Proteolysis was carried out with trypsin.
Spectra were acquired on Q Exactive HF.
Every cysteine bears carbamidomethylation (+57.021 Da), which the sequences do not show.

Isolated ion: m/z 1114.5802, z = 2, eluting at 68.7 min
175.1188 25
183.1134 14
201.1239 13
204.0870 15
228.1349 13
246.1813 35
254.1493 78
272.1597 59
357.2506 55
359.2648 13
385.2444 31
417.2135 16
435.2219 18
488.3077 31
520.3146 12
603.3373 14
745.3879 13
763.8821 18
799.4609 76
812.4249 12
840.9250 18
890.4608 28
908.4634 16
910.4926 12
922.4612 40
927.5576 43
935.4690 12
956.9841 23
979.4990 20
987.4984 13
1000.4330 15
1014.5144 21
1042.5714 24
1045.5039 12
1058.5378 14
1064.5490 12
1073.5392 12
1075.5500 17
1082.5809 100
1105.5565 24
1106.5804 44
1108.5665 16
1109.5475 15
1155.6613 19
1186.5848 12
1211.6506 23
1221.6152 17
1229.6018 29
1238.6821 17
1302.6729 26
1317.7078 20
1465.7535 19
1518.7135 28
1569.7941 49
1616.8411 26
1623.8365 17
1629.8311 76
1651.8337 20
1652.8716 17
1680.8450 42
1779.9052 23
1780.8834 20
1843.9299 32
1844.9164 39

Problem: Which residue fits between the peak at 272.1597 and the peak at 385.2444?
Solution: The distance between the peaks is 113.0847, which fits the residue mass of leucine or isoleucine (L/I), 113.0841.

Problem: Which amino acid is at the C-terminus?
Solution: Lysine, written K.

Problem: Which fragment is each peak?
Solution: {"y2": 246.1813, "y3": 359.2648, "y4": 488.3077, "y5": 603.3373, "y7": 799.4609, "y8": 927.5576, "y9": 1042.5714, "y10": 1155.6613, "y11": 1302.6729, "y12": 1465.7535, "y14": 1623.8365, "y14²⁺": 812.4249, "y15": 1680.8450, "y15²⁺": 840.9250, "y16": 1843.9299, "y16²⁺": 922.4612, "y18²⁺": 1014.5144, "b2": 201.1239, "b3": 272.1597, "b4": 385.2444, "b11": 1186.5848, "b14²⁺": 763.8821, "b17²⁺": 935.4690, "y16-CH4SO²⁺": 890.4608, "b2-H2O": 183.1134, "b3-H2O": 254.1493, "b8-H2O": 745.3879, "b9-H2O": 908.4634, "a4": 357.2506, "precursor-CH4SO²⁺": 1082.5809, "precursor-H2O²⁺": 1105.5565, "internal SAIY": 435.2219}

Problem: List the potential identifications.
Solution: LSAIYGGTYM[+15.9949]LDKPVDEIVK
Confidence: 99%